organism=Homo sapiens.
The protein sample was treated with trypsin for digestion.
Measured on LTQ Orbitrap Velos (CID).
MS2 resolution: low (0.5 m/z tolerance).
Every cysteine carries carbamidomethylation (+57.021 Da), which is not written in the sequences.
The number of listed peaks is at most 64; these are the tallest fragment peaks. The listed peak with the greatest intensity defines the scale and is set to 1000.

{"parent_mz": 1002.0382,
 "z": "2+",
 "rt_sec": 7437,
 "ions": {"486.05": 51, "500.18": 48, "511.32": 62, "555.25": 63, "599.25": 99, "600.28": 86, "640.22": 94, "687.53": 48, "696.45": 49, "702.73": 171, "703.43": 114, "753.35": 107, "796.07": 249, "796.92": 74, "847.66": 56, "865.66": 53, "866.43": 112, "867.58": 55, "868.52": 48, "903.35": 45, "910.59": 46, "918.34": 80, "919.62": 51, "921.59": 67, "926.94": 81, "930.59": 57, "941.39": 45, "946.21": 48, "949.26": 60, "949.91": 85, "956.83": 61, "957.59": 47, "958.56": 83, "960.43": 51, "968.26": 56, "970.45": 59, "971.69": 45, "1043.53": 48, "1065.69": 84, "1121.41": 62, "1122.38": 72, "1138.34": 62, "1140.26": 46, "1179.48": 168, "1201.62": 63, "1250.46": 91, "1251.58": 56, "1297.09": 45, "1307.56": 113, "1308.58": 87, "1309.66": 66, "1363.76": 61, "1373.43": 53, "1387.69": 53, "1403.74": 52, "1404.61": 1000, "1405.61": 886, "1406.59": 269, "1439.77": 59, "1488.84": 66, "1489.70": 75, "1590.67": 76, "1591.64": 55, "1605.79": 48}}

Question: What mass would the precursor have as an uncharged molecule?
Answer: The value is 2002.062 Da, the product of (m/z − 1.00728) and 2.

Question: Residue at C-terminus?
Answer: It is lysine (K).

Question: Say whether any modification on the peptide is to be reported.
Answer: The answer is yes: a heavy SILAC label on K18.

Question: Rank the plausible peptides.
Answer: VAIEWPGANAQLLEIDQK[Label:13C(6)15N(2)] (0.99)

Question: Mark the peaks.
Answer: 1404.61 -> y13, 1405.61 -> y13 M+1, 796.07 -> y14 2+, 702.73 -> y13 2+, 1179.48 -> y10, 1307.56 -> y12, 866.43 -> y7, 753.35 -> y6 or b7, 599.25 -> b5, 640.22 -> y5, 1250.46 -> y11 or b12, 1308.58 -> y12 M+1, 1590.67 -> y14, 511.32 -> y4, 867.58 -> y7 M+1, 1591.64 -> y14 M+1, 1387.69 -> y13-NH3, 1605.79 -> b15

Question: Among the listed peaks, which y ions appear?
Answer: y4, y5, y7, y10, y12, y13 and y14.

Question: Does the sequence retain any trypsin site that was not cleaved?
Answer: No missed cleavages.